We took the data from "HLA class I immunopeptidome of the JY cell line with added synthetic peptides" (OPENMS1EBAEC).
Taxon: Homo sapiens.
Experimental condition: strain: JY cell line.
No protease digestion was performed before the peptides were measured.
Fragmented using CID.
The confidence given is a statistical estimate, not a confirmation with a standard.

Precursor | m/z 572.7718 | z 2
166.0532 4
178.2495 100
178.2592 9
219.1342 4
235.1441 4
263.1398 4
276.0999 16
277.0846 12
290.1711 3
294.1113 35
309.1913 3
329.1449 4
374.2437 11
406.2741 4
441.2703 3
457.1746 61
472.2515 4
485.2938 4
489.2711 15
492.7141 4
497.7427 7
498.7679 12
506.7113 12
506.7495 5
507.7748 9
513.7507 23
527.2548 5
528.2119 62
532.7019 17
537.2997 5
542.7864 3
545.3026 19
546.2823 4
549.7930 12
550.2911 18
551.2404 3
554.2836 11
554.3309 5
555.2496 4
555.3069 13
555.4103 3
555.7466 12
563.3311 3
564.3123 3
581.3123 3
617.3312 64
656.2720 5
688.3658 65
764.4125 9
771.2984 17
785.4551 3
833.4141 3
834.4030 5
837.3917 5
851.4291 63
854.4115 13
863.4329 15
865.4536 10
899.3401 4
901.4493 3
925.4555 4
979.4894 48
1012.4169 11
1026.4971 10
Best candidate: LLFDQAYQM(ox), probability 99%
Mods: oxidation on M9 | Formula: C52H77N11O16S | Precursor error: +1.7 ppm | Matched intensity: 52% | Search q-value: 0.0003 | Order not fixed by the main ion series: L1-F3
Labelled peaks:
y1 166.0532
y2-H2O 276.0999
y2-NH3 277.0846
y2 294.1113
b3 374.2437
y3 457.1746
b4 489.2711
y4 528.2119
b5 617.3312
y5 656.2720
b6 688.3658
y6 771.2984
b7-H2O 833.4141
b7-NH3 834.4030
b7 851.4291
b8 979.4894